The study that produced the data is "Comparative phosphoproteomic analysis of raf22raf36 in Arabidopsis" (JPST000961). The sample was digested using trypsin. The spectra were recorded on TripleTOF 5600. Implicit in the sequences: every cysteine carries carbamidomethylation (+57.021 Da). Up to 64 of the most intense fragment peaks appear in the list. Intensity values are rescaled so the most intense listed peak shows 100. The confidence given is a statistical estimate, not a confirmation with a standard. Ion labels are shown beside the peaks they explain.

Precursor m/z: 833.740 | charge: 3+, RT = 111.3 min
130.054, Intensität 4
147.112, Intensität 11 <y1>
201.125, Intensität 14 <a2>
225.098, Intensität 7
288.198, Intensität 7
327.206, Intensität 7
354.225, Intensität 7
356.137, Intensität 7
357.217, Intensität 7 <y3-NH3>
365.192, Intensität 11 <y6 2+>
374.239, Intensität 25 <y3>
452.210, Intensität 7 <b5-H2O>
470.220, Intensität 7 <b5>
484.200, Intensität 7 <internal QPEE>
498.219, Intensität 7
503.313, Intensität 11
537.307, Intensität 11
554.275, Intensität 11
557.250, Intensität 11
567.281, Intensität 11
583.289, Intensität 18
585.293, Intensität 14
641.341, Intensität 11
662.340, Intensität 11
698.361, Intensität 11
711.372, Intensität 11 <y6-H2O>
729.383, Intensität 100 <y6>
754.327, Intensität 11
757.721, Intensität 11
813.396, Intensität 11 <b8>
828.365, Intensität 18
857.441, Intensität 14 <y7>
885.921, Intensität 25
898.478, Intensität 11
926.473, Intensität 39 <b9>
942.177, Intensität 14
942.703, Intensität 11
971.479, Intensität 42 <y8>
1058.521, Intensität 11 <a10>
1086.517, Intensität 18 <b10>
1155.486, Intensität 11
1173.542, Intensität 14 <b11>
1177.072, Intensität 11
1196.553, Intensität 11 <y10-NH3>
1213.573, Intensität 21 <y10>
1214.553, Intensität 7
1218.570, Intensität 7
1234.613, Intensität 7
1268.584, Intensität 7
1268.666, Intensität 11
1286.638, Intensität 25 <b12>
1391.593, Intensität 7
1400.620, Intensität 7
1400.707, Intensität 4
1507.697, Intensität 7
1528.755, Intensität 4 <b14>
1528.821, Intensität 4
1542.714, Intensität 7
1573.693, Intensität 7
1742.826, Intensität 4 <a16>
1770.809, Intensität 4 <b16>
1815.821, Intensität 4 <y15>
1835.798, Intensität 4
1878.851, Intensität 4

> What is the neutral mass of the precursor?
Multiplying (m/z − 1.00728) by 3 gives a neutral mass of 2498.198 Da.

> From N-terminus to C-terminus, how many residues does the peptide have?
The peptide is 22 residues long.

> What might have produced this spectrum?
{"DIGPSLTEICSINQNQPEEQVK": "near certain, 99%"}

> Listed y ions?
y1, y3, y6, y7, y8, y10 and y15.

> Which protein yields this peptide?
Similarity to heat shock protein (Q9FND5), residues 1119 to 1140; it is shared, with other genes numbering 5.

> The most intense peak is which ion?
Ion: y6. m/z: 729.383. Corresponds to the last 6 residues (PEEQVK), charge 1+.

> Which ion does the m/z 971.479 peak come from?
The signal at m/z 971.479 is annotated y8: the last 8 residues (NQPEEQVK), charge 1+.